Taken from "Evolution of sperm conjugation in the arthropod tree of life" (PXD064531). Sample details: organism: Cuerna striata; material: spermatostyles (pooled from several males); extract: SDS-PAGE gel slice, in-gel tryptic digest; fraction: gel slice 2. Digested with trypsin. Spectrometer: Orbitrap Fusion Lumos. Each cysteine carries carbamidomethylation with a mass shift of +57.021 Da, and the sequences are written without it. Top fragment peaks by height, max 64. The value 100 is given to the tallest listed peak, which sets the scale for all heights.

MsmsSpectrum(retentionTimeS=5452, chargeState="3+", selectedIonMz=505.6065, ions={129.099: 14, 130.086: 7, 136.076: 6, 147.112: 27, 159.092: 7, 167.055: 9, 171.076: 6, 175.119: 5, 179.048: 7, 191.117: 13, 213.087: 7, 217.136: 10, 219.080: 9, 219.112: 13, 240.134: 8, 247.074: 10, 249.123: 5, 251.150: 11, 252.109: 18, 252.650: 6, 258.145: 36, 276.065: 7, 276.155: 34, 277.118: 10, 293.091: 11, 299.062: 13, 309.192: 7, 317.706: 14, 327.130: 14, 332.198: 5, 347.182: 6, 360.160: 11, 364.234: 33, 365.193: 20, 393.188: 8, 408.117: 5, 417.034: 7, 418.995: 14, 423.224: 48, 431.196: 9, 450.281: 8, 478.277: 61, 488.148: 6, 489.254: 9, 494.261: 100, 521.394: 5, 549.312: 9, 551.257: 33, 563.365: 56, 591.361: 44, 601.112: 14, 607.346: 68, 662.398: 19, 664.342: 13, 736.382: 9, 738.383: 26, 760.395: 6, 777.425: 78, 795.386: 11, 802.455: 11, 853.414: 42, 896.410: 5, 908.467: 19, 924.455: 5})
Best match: IIHNLADMLAFEK
Assignment confidence: 99%
Also possible: none close
Formula: C69H111N17O19S | Precursor error: +0.9 ppm | Explained intensity: 73% | Backbone bonds with an ion: 10 of 12 | Residues the ladder does not order: I1-H3
Annotation: {"494.261": "y4", "777.425": "b7", "607.346": "y5", "478.277": "b4", "563.365": "a5", "423.224": "y3", "591.361": "b5", "853.414": "y7", "258.145": "y2-H2O", "276.155": "y2", "364.234": "b3", "147.112": "y1", "738.383": "y6", "365.193": "int IHN", "908.467": "b8", "662.398": "b6", "252.109": "int HN", "219.112": "int AF", "191.117": "int AF-CO", "360.160": "int DML", "251.150": "int IH", "247.074": "int DM", "277.118": "int FE", "219.080": "int DM-CO", "431.196": "int LADM", "450.281": "a4", "130.086": "y1-NH3", "760.395": "b7-NH3", "249.123": "int FE-CO", "924.455": "y8", "332.198": "int LAF"}